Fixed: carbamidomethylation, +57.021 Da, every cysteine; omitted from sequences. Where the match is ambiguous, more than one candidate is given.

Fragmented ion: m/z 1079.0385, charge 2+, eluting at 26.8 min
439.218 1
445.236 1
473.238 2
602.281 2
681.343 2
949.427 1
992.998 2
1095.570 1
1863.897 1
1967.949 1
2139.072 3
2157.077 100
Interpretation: TASNVEEAFINTAKEIYEK (probable)
Molecular formula: C95H149N23O34 | Calculated mass: 2156.0637 Da | Mass error: -0.6 ppm | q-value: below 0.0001 | Protein's organism: Mus musculus
Identified fragments:
| m/z | ion |
|---|---|
| 439.218 | y3 |
| 473.238 | b5 |
| 602.281 | b6 |
| 681.343 | y5 |
| 949.427 | b9 |
| 992.998 | y17++ |
| 1095.570 | y9 |
| 1863.897 | b17-H2O |
| 1967.949 | y17-NH3 |
| 2157.077 | precursor |

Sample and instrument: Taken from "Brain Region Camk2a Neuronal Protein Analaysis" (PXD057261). Species of origin: Mus musculus. Recorded for this sample: extract: BONCAT-labelled protein enrichment (DBCO beads). The proteins were cleaved with trypsin. The mass spectrometer used for acquisition was timsTOF Pro.